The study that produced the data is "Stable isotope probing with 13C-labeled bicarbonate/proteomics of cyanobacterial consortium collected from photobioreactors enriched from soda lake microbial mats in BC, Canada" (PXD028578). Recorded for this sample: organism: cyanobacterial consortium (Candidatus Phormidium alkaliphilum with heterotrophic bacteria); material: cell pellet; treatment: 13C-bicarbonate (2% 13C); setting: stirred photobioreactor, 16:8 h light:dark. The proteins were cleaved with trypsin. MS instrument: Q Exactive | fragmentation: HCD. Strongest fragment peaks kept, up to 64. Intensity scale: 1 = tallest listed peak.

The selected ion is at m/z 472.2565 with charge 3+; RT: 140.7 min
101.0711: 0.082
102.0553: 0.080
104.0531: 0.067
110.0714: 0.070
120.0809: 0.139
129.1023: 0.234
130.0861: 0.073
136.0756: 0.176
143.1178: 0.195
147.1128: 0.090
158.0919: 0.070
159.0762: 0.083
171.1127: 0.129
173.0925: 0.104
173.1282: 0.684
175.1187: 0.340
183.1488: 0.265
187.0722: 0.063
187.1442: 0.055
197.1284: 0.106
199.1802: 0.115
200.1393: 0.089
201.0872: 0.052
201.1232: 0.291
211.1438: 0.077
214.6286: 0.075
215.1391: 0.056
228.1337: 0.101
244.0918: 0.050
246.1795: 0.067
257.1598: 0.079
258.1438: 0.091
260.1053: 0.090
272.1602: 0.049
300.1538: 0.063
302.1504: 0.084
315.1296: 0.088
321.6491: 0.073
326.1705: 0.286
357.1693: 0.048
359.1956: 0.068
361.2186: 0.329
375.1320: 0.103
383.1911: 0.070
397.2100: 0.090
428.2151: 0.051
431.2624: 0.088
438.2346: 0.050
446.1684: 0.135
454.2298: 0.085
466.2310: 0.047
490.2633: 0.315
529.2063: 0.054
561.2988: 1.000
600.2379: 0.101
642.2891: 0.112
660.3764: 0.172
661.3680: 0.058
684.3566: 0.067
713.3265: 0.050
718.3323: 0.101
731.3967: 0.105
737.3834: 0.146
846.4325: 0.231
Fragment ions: 175.1187 is y1 | 361.2186 is y3 | 490.2633 is y4 | 561.2988 is y5 | 731.3967 is y7 | 846.4325 is y8 | 201.1232 is b2 | 258.1438 is b3 | 359.1956 is b4 | 684.3566 is b7 | 158.0919 is y1-NH3 | 257.1598 is y2-NH3 | 438.2346 is b5-H2O | 737.3834 is b8-H2O | 173.1282 is a2 | 143.1178 is internal-LG-CO | 159.0762 is internal-GT | 171.1127 is internal-LG | 173.0925 is internal-AE-CO | 183.1488 is internal-PI-CO | 187.0722 is internal-DA | 201.0872 is internal-AE | 211.1438 is internal-PI | 272.1602 is internal-LGT | 300.1538 is internal-IDA | 326.1705 is internal-PID | 397.2100 is internal-PIDA | 102.0553 is immonium E
Suggested sequence: SLGTPIDAVAESVR
Probability: 0.99
Modified residues: none
Elemental formula: C60H103N17O22
Monoisotopic mass: 1413.7464 Da
Precursor error: +0.9 ppm
Precursor neutral mass: 1413.748 Da